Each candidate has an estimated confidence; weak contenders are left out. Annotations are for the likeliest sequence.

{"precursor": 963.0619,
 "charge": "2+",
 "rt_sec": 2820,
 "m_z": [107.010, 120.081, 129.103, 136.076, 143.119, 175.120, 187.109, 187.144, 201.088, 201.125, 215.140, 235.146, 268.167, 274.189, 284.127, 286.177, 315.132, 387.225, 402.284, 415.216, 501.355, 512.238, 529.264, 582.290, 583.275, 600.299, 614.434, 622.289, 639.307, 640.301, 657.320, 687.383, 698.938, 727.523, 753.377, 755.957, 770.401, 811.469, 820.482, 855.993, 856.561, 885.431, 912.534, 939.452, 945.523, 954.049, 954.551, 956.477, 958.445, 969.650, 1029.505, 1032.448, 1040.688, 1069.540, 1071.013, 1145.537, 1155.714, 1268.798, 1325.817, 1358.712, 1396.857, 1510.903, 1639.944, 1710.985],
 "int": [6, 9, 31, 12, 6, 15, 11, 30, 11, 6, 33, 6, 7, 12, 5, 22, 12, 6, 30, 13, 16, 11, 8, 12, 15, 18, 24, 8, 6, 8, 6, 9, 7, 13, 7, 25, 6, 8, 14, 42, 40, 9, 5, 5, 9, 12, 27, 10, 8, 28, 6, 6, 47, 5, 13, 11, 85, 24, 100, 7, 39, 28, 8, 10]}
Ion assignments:
y1 175.12
y2 274.19
y3 402.28
y4 501.36
y5 614.43
y6 727.52
y7 856.56
y8 969.65
y9 1040.69
y10 1155.71
y11 1268.80
y12 1325.82
y13 1396.86
y13++ 698.94
y14 1510.90
y14++ 755.96
y15 1639.94
y15++ 820.48
y16 1710.99
y16++ 855.99
y17++ 912.53
b2 215.14
b3 286.18
b4 415.22
b5 529.26
b6 600.30
b7 657.32
b8 770.40
b9 885.43
b10 956.48
b11 1069.54
y15-H2O++ 811.47
b3-H2O 268.17
b5-NH3 512.24
b6-H2O 582.29
b6-NH3 583.28
b7-H2O 639.31
b7-NH3 640.30
b8-NH3 753.38
b10-NH3 939.45
a2 187.14
a4 387.23
p-H2O++ 954.05
p-NH3++ 954.55
internal AE 201.09
internal AEN 315.13
What it could be:
* TLAENAGLDAIEILVKVR (prob. 99%)
Formula: C85H149N23O27
Monoisotopic mass: 1924.0993 Da
Precursor mass error: +5.2 ppm
Observed mass: 1924.109 Da

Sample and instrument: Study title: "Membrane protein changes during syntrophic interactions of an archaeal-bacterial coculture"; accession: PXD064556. The study covers Nitratidesulfovibrio vulgaris str. Hildenborough and Methanococcus maripaludis S2. Sample conditions: treatment: monoculture; material: whole cells; medium: CCMA medium, anaerobic, 37 °C; time: stationary phase. The enzyme used for digestion was trypsin. MS/MS on Orbitrap Exploris 480, fragmentation by HCD.